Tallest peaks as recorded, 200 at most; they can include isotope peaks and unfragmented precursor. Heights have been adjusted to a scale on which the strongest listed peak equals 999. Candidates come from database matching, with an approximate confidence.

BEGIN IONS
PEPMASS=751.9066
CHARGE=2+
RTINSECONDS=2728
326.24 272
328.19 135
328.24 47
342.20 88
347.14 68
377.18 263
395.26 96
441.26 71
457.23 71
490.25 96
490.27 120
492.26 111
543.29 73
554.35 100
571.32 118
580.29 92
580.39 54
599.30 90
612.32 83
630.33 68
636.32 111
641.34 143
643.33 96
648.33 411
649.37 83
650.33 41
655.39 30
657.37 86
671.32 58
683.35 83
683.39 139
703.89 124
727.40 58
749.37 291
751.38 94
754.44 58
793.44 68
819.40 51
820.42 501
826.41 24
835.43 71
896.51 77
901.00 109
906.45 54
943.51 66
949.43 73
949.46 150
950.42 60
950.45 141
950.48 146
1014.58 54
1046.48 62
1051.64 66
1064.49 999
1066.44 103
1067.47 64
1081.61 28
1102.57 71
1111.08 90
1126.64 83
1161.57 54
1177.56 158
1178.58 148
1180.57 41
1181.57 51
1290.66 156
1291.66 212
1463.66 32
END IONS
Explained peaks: 377.18 [y3 +DSR], 490.27 [y4 +L], 648.33 [y6 +SA], 749.37 [y7 +T], 820.42 [y8 +A], 949.46 [y9 +E], 1064.49 [y10 +D], 1177.56 [y11 +L], 1290.66 [y12 +I], 326.24 [b3 +VLI], 554.35 [b5 +LD], 683.39 [b6 +E], 754.44 [b7 +A], 1126.64 [b11], 543.29 [y5-H2O], 630.33 [y6-H2O], 1046.48 [y10-H2O], 580.29 [y11-H2O^2+], 1291.66 [y12 isotope]
Top candidate: VLILDEATSALDSR, probability 0.99
PTMs: none
Monoisotopic mass: 1501.7988 Da
Error: -0.1 ppm
Bond coverage: 9 of 13
From protein: Fe-S cluster assembly ABC-type transport system, permease and ATPase components (CCNA_01374, A0A0H3C7S0)
Protein's organism: Caulobacter vibrioides
Neutral mass: 1501.799 Da
Order not shown by the fragments: V1-L2, S9-A10, D12-R14

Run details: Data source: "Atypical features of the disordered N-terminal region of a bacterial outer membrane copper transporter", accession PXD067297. The origin of the sample is Caulobacter vibrioides NA1000. Sample details: strain: NA1000; medium: PYE. Proteins were digested with trypsin. Analysis was carried out on timsTOF Pro.